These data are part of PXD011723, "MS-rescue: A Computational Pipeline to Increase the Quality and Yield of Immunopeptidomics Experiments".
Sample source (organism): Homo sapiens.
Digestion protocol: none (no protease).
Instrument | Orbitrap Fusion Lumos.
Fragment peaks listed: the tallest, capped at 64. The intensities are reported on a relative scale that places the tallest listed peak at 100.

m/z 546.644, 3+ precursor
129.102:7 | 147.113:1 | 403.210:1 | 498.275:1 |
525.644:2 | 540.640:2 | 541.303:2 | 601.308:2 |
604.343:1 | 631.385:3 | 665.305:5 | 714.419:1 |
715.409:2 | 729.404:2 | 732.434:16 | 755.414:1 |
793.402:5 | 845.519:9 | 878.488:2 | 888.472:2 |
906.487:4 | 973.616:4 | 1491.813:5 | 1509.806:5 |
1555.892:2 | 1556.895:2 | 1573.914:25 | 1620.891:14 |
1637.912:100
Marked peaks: y1-H2O+ (129.10); y1+ (147.11); b3+ (403.21); prec-H2O+++ (540.64); b5-CH4SO+ (601.31); y5+ (631.39); b5+ (665.31); y6-H2O+ (714.42); y6-NH3+ (715.41); b6-CH4SO+ (729.40); y6+ (732.43); b6+ (793.40); y7+ (845.52); a7+ (878.49); b7-H2O+ (888.47); b7+ (906.49); y8+ (973.62); b12+ (1491.81); prec+ (1637.91)
Sequences that fit:
#1 RVM[Oxidation]FDKITSRIQK | 0.99
PTMs: oxidation on M3; Matched intensity: 76%; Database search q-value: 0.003; Protein match: Ribonucleoside-diphosphate reductase large subunit (RRM1, P23921); Residues: 12-24; Species: Homo sapiens; Stretches of unproven order: R1-M3, F4-D5, S9-Q12